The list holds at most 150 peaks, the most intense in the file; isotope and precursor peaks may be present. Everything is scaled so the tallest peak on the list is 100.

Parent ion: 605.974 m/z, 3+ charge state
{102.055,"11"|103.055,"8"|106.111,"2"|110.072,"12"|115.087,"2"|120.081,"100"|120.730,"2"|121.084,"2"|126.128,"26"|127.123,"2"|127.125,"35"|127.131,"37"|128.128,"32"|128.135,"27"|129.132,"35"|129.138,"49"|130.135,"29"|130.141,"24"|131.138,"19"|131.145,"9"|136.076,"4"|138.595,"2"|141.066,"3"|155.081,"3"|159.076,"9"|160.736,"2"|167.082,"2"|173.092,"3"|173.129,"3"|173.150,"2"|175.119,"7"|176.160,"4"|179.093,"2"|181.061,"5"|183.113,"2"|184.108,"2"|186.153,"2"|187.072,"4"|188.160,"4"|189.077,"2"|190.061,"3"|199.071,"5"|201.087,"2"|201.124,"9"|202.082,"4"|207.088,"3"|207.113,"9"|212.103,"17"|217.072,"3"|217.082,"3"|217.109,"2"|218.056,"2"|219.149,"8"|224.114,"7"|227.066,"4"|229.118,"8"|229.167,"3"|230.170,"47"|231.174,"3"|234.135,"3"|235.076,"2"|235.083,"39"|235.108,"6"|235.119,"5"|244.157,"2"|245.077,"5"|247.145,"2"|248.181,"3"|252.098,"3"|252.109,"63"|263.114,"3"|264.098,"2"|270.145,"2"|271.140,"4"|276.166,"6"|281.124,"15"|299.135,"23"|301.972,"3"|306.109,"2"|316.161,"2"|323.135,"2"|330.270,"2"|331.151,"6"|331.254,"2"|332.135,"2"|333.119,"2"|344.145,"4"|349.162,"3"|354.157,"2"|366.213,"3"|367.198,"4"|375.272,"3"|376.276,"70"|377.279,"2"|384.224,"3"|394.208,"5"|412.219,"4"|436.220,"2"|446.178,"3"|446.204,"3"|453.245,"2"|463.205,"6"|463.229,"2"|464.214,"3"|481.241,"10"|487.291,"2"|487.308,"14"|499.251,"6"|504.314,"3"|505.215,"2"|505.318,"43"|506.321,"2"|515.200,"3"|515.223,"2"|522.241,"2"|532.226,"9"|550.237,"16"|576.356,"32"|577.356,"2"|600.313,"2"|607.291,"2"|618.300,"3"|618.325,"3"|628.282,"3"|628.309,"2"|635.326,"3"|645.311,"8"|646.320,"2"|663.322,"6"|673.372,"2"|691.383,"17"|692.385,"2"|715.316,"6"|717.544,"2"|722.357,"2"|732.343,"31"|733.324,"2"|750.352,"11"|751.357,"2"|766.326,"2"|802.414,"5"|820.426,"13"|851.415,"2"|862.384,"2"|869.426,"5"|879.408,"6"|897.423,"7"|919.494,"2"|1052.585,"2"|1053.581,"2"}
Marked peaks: 102.055: immonium E | 110.072: immonium H | 120.081: immonium F | 121.084: immonium F+i | 126.128: reporter ion | 127.123: reporter ion | 127.125: reporter ion | 127.131: reporter ion | 128.128: reporter ion | 128.135: reporter ion | 129.132: reporter ion | 129.138: reporter ion | 130.135: reporter ion | 130.141: reporter ion | 131.138: reporter ion | 131.145: reporter ion | 159.076: internal-DA-CO | 173.092: internal-AE-CO | 173.129: internal-SL-CO | 183.113: internal-SL-H2O | 184.108: internal-PN-CO | 187.072: internal-DA | 201.087: internal-AE | 201.124: internal-SL | 202.082: internal-NS | 207.113: internal-SF-CO | 212.103: internal-PN | 217.082: internal-ED-CO | 219.149: internal-FV-CO | 224.114: a2 | 227.066: internal-ED-H2O | 229.118: internal-VE | 230.170: tag ion | 231.174: tag ion+i | 235.083: b2-NH3 | 235.108: internal-SF | 235.119: internal-HP | 244.157: y2-H2O²⁺ | 245.077: internal-ED | 247.145: internal-FV | 252.109: b2 | 281.124: internal-PNS-H2O | 299.135: internal-PNS | 331.151: b3-H2O | 332.135: b3-NH3 | 344.145: internal-VED | 349.162: b3 | 376.276: y1 | 377.279: y1+i | 412.219: internal-PNSL | 446.178: b4-NH3 | 463.205: b4 | 487.308: y2-H2O | 499.251: internal-PNSLS | 505.318: y2 | 506.321: y2+i | 522.241: a5 | 532.226: b5-H2O | 550.237: b5 | 576.356: y3 | 577.356: y3+i | 635.326: a6 | 645.311: b6-H2O | 646.320: internal-PNSLSF | 663.322: b6 | 673.372: y4-H2O | 691.383: y4 | 692.385: y4+i | 722.357: a7 | 732.343: b7-H2O | 733.324: b7-NH3 | 750.352: b7 | 751.357: b7+i | 802.414: y5-H2O | 820.426: y5 | 869.426: a8 | 879.408: b8-H2O | 897.423: b8 | 919.494: y6
Top hit: NHPNSLSFVEDAEK(tmt) (confidence 99%)
Modifications: a TMT 6/10/11-plex tag on K14
Bonds covered: 12 of 13
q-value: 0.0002
Observed mass: 1814.900 Da

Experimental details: The sample was sourced from Drosophila melanogaster. Sample conditions: material: whole embryos; time: 3-5 h after egg laying (post-MZT); extract: iPOND streptavidin pull-down of EdU-labelled nascent chromatin; multiplexed conditions: EdU pulse and thymidine chase replicates. Protease: trypsin. Fragmented by HCD.